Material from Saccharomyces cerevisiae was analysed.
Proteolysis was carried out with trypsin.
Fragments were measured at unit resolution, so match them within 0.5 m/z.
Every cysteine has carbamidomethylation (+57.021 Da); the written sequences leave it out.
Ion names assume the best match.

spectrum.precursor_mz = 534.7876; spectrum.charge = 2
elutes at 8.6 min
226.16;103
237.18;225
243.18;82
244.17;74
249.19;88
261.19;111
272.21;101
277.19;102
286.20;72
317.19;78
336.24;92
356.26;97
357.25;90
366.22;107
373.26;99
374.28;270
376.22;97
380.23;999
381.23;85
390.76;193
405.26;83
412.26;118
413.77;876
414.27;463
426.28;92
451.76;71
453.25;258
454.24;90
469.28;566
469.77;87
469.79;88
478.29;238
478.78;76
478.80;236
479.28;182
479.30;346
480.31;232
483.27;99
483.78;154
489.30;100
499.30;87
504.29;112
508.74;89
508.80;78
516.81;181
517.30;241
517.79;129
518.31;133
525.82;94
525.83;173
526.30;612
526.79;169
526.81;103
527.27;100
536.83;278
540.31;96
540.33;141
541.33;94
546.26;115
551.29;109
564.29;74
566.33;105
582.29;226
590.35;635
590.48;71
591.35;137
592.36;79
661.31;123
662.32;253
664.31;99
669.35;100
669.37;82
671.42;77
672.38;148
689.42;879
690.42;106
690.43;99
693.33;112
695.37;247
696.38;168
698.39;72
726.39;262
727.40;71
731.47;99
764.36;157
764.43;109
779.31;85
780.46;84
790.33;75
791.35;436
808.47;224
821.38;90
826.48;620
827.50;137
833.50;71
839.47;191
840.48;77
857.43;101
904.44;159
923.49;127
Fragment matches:
b2	243.18
y2	261.19
y3-H2O	356.26
y3	374.28
b3	380.23
b3 iso1	381.23
y7++	413.77
b4	479.30
y4	489.30
parent-H2O++	525.83
y5	590.35
y6-H2O	671.42
y6-NH3	672.38
y6	689.42
y6 iso1	690.42
b6	695.37
b7-H2O	790.33
b7	808.47
y7	826.48
y7 iso1	827.50
b8-H2O	904.44
Proposed peptide: IEHVTDLNK (0.99)
PTMs: none; Chemical formula: C46H77N13O16; Precursor error: -0.4 ppm; Backbone bonds with an ion: 6 of 8; Protein match: Zinc-dependent endopolyphosphatase (PPN2, P40152); Residues: 53-61; Precursor neutral mass: 1067.561 Da; Residues the ladder does not order: I1-E2, N8-K9